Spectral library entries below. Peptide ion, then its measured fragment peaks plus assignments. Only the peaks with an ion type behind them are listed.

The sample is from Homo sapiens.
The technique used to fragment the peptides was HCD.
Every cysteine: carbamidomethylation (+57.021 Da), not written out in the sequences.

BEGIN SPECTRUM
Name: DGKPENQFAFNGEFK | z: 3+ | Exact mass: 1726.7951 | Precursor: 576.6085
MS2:
> 101.07 91 imm Q;
> 120.08 999 imm F;
> 129.10 207 y1-H2O+;
> 147.11 69 y1+;
> 173.06 32 b2+;
> 186.12 42 int GK;
> 191.12 77 int FA-CO;
> 199.11 30 int PE-CO;
> 219.11 49 int FA;
> 227.10 84 int PE;
> 277.16 43 y2-NH3+;
> 283.14 74 b3-H2O+;
> 294.18 183 y2+;
> 301.11 38 int NGE;
> 301.15 45 b3+;
> 312.14 30 b6-H2O++;
> 312.64 38 b6-NH3++;
> 321.15 140 b6++;
> 341.15 60 int PEN;
> 371.18 56 y6++;
> 376.66 52 b7-NH3++;
> 385.18 160 b7++;
> 448.18 32 int FNGE;
> 450.20 37 b8-NH3++;
> 458.71 38 b8++;
> 469.21 83 int PENQ;
> 480.25 132 y4+;
> 519.22 32 int ENQF;
> 527.25 99 b5+;
> 535.26 41 y9-H2O++;
> 594.29 263 y5+;
> 624.26 53 b6-NH3+;
> 641.29 132 b6+;
> 724.33 37 y6-NH3+;
> 741.36 648 y6+;
> 751.34 37 b7-H2O+;
> 752.32 129 b7-NH3+;
> 769.35 417 b7+;
> 812.40 809 y7+;
> 899.39 31 b8-NH3+;
> 916.42 66 b8+;
> 959.46 284 y8+;
> 987.45 34 b9+
END SPECTRUM
ID confidence: 99%

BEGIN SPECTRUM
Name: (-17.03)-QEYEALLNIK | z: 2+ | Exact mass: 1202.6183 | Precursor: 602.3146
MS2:
> 102.06 48 imm E;
> 129.10 40 y1-H2O+;
> 130.09 42 y1-NH3+;
> 136.08 999 imm Y;
> 147.11 95 y1+;
> 157.13 14 int AL-CO;
> 185.13 24 int AL;
> 199.18 14 int LL-CO;
> 200.14 69 int LN-CO;
> 201.09 21 int EA;
> 213.09 19 a2+;
> 227.17 16 int LL;
> 228.13 117 int LN;
> 241.08 42 b2+;
> 260.20 101 y2+;
> 265.12 75 int EY-CO;
> 293.11 261 int EY;
> 298.21 17 int ALL;
> 314.17 15 int EAL;
> 341.22 71 int LLN;
> 357.21 60 y3-NH3+;
> 364.15 102 int YEA;
> 374.24 143 y3+;
> 376.15 50 a3+;
> 404.14 120 b3+;
> 412.25 54 int ALLN;
> 470.30 17 y4-NH3+;
> 487.32 214 y4+;
> 505.19 14 a4+;
> 533.19 96 b4+;
> 600.41 143 y5+;
> 604.22 42 b5+;
> 671.44 223 y6+;
> 782.48 48 y7-H2O+;
> 800.48 81 y7+
END SPECTRUM
ID confidence: 99%